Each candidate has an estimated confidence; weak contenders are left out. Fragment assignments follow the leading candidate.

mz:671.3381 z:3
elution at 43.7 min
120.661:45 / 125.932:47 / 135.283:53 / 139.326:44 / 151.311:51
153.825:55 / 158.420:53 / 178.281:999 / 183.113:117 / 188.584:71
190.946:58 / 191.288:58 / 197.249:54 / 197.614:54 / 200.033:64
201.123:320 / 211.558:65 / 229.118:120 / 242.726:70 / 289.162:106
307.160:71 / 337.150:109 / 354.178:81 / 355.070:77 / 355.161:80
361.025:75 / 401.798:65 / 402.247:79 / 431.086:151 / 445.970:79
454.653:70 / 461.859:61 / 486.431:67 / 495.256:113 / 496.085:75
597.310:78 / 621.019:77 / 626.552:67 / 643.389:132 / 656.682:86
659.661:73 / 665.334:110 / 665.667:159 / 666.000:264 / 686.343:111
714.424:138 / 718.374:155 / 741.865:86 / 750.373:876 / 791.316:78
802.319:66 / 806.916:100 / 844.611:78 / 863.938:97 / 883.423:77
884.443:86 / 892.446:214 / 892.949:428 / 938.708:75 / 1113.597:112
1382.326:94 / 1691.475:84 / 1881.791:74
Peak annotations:
- 750.373: y15++
- 892.949: y18++ isotope
- 201.123: a2
- 666.000: p-NH3+++ isotope
- 892.446: y18++
- 665.667: p-NH3+++
- 718.374: y15-CH4SO++
- 714.424: y6
- 643.389: y5
- 229.118: b2
- 495.256: b5-H2O
- 1113.597: y11-CH4SO
- 686.343: y13++
- 665.334: p-H2O+++
- 289.162: y2
- 806.916: y16++
- 863.938: y17++
- 741.865: y15-NH3++
- 402.247: y3
Assignment: EVGNIGAGHSASAM(ox)AQLLNR
Reliability: 0.90
Other candidates: none close
Modifications: oxidation on M14
Formula: C82H138N28O29S
Theoretical neutral mass: 2010.9905 Da
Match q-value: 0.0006
Protein's organism: Bacillus subtilis
Neutral mass: 2010.992 Da
Order taken from the database: E1-V2, G6-A7, G8-M14, Q16-L17, N19-R20

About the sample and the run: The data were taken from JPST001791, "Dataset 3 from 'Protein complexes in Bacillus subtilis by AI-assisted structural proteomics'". Sample organism: Bacillus subtilis subsp. subtilis str. 168. Sample details: strain: 168; material: cells, soluble proteome; treatment: in-cell crosslinking with DSSO; extract: crosslinked peptides enriched by cation exchange and size exclusion chromatography. Protease for the digest: trypsin. Source instrument: Orbitrap Fusion Lumos.